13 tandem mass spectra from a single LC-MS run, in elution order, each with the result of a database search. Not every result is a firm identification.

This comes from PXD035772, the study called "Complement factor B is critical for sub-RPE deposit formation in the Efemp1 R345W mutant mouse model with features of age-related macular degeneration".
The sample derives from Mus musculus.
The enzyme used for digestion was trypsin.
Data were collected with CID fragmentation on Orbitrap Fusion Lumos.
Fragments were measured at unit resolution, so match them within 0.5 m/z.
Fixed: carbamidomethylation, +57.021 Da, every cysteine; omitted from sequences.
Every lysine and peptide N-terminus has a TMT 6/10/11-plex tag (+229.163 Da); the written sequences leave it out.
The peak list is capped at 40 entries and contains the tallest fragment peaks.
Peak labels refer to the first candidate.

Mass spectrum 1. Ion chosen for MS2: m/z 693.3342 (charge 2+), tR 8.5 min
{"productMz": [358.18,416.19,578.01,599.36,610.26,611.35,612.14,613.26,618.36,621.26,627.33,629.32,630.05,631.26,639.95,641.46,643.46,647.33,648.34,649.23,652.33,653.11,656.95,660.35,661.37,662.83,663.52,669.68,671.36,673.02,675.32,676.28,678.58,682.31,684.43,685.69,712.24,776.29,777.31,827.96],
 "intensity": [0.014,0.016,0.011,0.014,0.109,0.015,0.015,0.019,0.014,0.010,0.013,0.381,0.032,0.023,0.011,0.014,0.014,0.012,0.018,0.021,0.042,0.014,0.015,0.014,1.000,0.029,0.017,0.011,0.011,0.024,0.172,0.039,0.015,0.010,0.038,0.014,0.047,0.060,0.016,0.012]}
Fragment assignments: 776.29 y6, 610.26 b3 +QHD, 684.43 parent-H2O++, 611.35 b3 13C, 777.31 y6 13C
Candidates:
1) QHDLGHM[Oxidation]M[Oxidation]R, probability 90%

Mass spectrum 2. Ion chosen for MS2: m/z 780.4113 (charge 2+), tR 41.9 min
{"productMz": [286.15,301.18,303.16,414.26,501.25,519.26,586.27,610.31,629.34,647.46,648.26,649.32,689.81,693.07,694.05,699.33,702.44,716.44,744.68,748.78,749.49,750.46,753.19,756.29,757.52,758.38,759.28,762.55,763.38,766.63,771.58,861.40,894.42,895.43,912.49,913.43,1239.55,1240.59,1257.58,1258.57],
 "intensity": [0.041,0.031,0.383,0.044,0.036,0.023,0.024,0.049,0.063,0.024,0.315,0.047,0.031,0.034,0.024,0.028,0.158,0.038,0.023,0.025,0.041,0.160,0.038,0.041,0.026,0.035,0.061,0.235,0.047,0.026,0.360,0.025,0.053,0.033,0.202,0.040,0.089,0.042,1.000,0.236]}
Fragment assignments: 303.16 y2 +QR, 586.27 y5 +PAD, 699.33 y6 +L, 912.49 y8 +GR, 648.26 b4, 861.40 b6 +GR, 1257.58 b10, 286.15 y2-NH3, 894.42 y8-H2O, 1239.55 b10-H2O, 771.58 parent-H2O++, 649.32 b4 13C, 913.43 y8 13C, 1258.57 b10 13C
Candidates:
1) MTADGRLPADQR, probability 90%

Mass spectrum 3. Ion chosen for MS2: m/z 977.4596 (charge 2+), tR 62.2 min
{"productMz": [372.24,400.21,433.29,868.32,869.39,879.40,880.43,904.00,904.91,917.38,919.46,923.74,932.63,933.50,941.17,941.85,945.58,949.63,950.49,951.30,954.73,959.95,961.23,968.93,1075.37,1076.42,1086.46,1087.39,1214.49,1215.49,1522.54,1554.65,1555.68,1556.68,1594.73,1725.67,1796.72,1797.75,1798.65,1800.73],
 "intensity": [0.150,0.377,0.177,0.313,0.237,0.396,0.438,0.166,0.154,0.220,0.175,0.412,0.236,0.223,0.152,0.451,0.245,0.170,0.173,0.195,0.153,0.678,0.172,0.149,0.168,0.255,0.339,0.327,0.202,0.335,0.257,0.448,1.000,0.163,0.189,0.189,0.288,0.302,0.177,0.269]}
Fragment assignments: 433.29 y2 +GK, 879.40 y6, 1075.37 b7
Candidates:
1) SYSCTCSPGYEGK, probability 60%
2) another sequence or form, probability 40%

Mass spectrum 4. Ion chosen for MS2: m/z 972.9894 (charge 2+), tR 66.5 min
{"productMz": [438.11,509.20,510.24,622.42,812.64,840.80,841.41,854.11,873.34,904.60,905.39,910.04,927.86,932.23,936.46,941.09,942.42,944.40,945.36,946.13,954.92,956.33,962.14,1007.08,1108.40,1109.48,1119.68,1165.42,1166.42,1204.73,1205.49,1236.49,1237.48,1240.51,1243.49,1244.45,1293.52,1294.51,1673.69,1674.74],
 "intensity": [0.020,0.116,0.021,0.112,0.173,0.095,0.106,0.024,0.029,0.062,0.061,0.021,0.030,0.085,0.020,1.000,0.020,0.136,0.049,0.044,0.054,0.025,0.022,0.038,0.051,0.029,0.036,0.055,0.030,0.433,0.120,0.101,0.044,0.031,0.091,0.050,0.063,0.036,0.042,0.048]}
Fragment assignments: 932.23 y6
Candidates:
1) M[Oxidation]SGGQSGYELNEAK, probability 60%
2) another sequence or form, probability 40%

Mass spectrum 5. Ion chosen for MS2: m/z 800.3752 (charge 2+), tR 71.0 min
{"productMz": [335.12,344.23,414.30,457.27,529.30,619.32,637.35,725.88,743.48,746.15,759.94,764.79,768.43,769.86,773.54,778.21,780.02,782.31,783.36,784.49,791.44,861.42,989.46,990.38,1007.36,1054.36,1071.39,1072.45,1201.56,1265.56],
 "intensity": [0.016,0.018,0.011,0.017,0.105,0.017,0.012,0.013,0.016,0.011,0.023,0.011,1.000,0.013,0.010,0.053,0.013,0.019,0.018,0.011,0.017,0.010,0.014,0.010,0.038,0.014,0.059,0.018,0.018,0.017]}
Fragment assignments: 335.12 y2 +CR, 1071.39 y8, 529.30 b3 +ALD, 861.42 b6 +QGF, 989.46 b7 +Q, 1265.56 b9 +M[Oxidation]E, 990.38 b7 13C, 1072.45 y8 13C
Candidates:
1) ALDQGFQM[Oxidation]ECR, probability 90%

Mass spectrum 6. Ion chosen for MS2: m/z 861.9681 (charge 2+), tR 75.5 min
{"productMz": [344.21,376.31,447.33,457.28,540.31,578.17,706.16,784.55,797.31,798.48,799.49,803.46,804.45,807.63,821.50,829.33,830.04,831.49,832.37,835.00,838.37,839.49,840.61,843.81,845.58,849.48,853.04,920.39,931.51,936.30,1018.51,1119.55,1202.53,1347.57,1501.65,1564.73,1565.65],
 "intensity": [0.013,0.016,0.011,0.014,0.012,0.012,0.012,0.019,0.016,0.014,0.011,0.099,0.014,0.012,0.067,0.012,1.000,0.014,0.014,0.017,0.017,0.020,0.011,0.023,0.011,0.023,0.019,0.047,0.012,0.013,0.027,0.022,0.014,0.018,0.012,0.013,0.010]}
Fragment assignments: 447.33 y2 +AK, 803.46 y5 +PQM, 1018.51 y7 +SQ, 1119.55 y8 +T, 920.39 b6, 804.45 y5 13C
Candidates:
1) NLM[Oxidation]TSQPQMAK, probability 90%

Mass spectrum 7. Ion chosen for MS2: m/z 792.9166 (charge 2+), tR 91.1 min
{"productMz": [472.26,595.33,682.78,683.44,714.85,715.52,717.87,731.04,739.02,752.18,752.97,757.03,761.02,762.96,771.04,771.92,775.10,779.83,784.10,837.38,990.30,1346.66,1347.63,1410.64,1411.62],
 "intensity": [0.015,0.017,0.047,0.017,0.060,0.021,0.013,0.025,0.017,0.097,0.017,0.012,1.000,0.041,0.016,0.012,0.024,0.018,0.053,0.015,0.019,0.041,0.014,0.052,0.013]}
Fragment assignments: 595.33 y4, 472.26 b2 +LE, 1410.64 b9, 784.10 parent-H2O++, 1411.62 b9 13C
Candidates:
1) LEM[Oxidation]EIETYRR, probability 90%

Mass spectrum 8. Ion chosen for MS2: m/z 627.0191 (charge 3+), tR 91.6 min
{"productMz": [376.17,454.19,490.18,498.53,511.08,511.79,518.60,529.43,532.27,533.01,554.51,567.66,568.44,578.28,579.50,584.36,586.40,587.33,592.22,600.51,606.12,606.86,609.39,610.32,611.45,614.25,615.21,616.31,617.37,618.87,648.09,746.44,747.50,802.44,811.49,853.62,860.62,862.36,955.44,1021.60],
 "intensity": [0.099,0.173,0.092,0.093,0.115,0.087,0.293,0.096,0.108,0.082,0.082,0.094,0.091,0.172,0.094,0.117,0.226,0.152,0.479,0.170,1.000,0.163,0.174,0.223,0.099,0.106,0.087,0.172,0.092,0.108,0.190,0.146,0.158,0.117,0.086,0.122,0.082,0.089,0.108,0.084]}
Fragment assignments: 511.08 y9++, 584.36 b3 +LLQ, 578.28 b8++
Candidates:
1) LLQM[Oxidation]QPAQHGEIIR, probability 60%
2) another sequence or form, probability 40%

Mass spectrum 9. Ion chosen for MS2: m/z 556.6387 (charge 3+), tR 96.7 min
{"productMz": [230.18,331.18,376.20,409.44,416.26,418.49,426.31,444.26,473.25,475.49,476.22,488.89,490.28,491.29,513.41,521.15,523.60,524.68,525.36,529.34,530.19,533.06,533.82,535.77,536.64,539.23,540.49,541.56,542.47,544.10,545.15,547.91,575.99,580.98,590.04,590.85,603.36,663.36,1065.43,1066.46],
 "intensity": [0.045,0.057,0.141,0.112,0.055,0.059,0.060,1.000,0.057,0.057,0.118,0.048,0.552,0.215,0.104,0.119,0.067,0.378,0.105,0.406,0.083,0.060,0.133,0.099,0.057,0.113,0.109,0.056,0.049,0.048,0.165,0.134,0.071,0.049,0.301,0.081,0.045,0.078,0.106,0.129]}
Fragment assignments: 376.20 y1 +K, 490.28 y2 +N, 603.36 y3 +I, 663.36 b4, 418.49 b6++ +TA, 476.22 b7++ +D, 1065.43 b8 +D, 590.04 b9++ +I, 473.25 y2-NH3, 409.44 b6-H2O++, 524.68 b8-H2O++, 580.98 b9-H2O++, 491.29 y2 13C
Candidates:
1) QTGFTADDINK, probability 90%

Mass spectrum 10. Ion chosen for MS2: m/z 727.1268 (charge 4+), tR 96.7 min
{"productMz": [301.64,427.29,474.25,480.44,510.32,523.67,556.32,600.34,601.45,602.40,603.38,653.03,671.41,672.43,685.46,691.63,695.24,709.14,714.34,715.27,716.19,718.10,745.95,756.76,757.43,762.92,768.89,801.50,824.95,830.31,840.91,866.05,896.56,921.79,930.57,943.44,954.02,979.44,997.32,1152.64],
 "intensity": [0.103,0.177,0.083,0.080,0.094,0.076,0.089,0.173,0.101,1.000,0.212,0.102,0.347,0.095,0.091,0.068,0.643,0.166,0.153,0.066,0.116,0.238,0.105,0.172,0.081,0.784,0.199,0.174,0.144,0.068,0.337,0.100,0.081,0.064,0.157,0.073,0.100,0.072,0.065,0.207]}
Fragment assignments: 602.40 y3 +PEK, 301.64 y3++, 480.44 y4++ +K, 523.67 y5++ +S, 653.03 y7++ +EE, 896.56 y11++, 954.02 y12++ +D, 997.32 y13++ +S, 745.95 y16+++ +GPS, 600.34 b4, 671.41 b5 +A, 801.50 b14++, 866.05 b15++ +E, 930.57 b16++ +E, 1152.64 b18++ +SK, 603.38 y3 13C, 672.43 b5 13C
Candidates:
1) VSALAGPSSDDENEEESKPEK, probability 99%

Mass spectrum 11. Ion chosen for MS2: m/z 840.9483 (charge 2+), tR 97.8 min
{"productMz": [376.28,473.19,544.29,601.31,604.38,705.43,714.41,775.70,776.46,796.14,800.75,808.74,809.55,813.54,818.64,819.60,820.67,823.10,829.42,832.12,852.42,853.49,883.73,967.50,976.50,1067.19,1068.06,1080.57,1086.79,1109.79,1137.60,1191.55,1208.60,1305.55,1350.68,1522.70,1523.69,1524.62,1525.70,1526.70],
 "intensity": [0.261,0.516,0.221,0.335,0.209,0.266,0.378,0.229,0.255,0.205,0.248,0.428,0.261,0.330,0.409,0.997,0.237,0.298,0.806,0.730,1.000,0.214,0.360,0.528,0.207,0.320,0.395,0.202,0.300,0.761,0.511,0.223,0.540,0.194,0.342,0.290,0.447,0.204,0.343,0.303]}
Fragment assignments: 376.28 y1 +K, 604.38 y3 +NN, 705.43 y4 +T, 852.42 y5 +F, 967.50 y6 +D, 1080.57 y7 +I, 1137.60 y8 +G, 1208.60 y9 +A, 473.19 b2 +NE, 544.29 b3 +A, 601.31 b4 +G, 714.41 b5 +I, 829.42 b6 +D, 976.50 b7 +F, 1191.55 b9 +TN, 1305.55 b10 +N, 832.12 parent-H2O++, 853.49 y5 13C
Candidates:
1) NEAGIDFTNNK, probability 99%

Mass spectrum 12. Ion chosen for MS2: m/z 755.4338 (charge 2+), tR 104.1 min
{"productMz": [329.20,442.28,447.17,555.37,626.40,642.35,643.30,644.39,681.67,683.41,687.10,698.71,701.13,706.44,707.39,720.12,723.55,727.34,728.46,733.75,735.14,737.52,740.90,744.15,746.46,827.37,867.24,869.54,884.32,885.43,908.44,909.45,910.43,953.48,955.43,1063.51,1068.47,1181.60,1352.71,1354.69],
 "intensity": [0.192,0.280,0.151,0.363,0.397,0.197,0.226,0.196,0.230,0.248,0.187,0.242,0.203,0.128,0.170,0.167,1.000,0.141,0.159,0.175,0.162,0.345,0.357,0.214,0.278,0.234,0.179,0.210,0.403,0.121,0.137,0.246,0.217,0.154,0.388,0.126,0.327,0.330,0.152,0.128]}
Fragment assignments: 447.17 y5, 827.37 y9, 884.32 y10 +G, 955.43 y11 +A, 1068.47 y12 +L, 1181.60 y13 +L, 329.20 b1 +V, 442.28 b2 +L, 555.37 b3 +L, 626.40 b4 +A, 683.41 b5 +G, 1063.51 b9, 746.46 parent-H2O++, 885.43 y10 13C
Candidates:
1) VLLAGPGPEGGGTR, probability 90%

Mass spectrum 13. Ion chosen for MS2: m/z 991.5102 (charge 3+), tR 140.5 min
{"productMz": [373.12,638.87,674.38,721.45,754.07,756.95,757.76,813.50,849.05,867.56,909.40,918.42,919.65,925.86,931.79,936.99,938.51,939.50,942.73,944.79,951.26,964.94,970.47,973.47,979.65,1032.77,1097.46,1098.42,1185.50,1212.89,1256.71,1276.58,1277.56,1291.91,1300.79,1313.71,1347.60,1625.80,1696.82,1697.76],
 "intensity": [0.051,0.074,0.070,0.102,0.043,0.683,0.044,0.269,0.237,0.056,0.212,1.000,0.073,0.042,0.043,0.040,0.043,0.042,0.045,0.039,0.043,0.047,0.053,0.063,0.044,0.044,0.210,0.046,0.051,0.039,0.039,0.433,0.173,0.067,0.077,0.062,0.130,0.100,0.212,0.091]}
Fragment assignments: 373.12 y3 +PTR, 909.40 y9, 1276.58 y13, 638.87 y13++, 1347.60 y14 +A, 674.38 y14++, 951.26 y19++, 1185.50 b8, 1313.71 b9 +Q, 721.45 b10++ +Q, 756.95 b11++ +A, 1625.80 b12 +L, 813.50 b12++, 1696.82 b13 +A, 849.05 b13++, 1032.77 b17++, 1300.79 b23++, 1277.56 y13 13C, 1697.76 b13 13C
Candidates:
1) ISEEQQQLQQALAPAQASSSSSTPTR, probability 90%